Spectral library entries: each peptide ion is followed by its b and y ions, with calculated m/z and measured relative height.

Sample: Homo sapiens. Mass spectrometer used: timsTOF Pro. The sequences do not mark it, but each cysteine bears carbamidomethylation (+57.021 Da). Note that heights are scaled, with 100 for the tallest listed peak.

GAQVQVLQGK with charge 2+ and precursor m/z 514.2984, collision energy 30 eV
257.124 56 b3
332.193 41 y3
356.193 93 b4
445.277 71 y4
544.345 90 y5
672.404 40 y6
771.472 100 y7
899.531 74 y8

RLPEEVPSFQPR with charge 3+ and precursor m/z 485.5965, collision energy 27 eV
366.195 100 y6^2
400.230 41 y3
496.288 44 b4
547.299 37 y4
625.330 65 b5
634.331 51 y5
724.399 71 b6
731.383 22 y6

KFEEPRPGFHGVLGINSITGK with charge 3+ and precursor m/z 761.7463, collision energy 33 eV
305.182 69 y3
505.298 65 y5
534.256 53 b4
641.820 55 b11^2
691.354 59 b12^2
732.425 38 y7
747.896 73 b13^2
776.407 79 b14^2
787.410 55 b6
789.446 74 y8
832.949 49 b15^2
875.492 73 y17^2
889.970 88 b16^2
902.531 36 y9
933.487 100 b17^2
940.013 87 y18^2
941.484 28 b8
990.029 43 b18^2
1001.599 38 y10
1004.534 70 y19^2
1040.552 98 b19^2
1058.620 57 y11
1078.068 60 y20^2
1088.552 23 b9
1225.611 45 b10

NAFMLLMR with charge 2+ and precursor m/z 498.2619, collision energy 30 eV
306.159 71 y2
333.156 41 b3
419.243 67 y3
532.328 30 y4
663.368 85 y5
810.436 100 y6
881.474 49 y7

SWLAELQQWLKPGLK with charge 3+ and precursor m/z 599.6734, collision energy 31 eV
274.119 44 b2
317.218 48 y3
414.271 100 y4
542.366 45 y5
549.327 41 y9^2
605.869 6 y10^2
655.450 21 y6
705.909 51 y12^2
762.451 63 y13^2
841.529 32 y7
969.588 27 y8
1097.647 28 y9

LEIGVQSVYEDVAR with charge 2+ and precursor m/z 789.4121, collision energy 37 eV
243.134 73 b2
345.224 32 y3
413.239 30 b4
460.251 26 y4
512.308 33 b5
589.294 33 y5
640.366 50 b6
752.357 76 y6
826.467 18 b8
851.426 50 y7
938.458 50 y8
989.530 18 b9
1066.516 74 y9
1165.585 42 y10
1222.606 100 y11
1233.600 12 b11
1335.690 26 y12

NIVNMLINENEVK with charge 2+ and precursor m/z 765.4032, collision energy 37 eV
327.203 39 b3
441.246 53 b4
489.267 79 y4
732.352 75 y6
845.436 87 y7
958.520 35 y8
1089.561 51 y9
1203.604 81 y10
1302.672 100 y11

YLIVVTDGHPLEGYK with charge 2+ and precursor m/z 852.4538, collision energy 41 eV
277.155 53 b2
310.176 27 y2
367.198 28 y3
390.239 30 b3
489.307 40 b4
496.240 34 y4
588.376 23 b5
609.324 21 y5
689.423 19 b6
706.377 73 y6
804.450 28 b7
843.436 51 y7
861.472 19 b8
900.457 52 y8
998.531 32 b9
1015.484 26 y9
1095.583 16 b10
1116.532 100 y10
1208.667 19 b11
1215.600 48 y11
1314.669 16 y12
1337.710 14 b12
1394.731 24 b13
1427.753 6 y13
1557.795 25 b14

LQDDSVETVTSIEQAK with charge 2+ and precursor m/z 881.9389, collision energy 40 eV
242.150 24 b2
472.204 33 b4
475.251 31 y4
559.236 58 b5
658.304 42 b6
675.367 36 y6
776.415 100 y7
787.347 22 b7
875.483 27 y8
888.395 34 b8
976.531 45 y9
987.463 14 b9
1105.573 19 y10
1204.642 38 y11
1291.674 16 y12

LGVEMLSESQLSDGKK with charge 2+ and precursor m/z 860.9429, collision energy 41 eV
332.229 21 y3
399.224 42 b4
447.256 77 y4
530.264 97 b5
534.288 66 y5
643.348 71 b6
647.372 100 y6
730.380 21 b7
775.431 54 y7
859.423 53 b8
862.463 67 y8
991.505 32 y9
1078.537 56 y10
1191.622 27 y11
1451.705 46 y13

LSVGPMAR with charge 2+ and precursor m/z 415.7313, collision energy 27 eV
377.197 10 y3
474.249 25 y4
531.271 52 y5
630.339 40 y6
717.371 100 y7

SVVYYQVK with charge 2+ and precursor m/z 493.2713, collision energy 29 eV
286.176 100 b3
374.240 90 y3
537.303 72 y4
700.366 76 y5
799.435 59 y6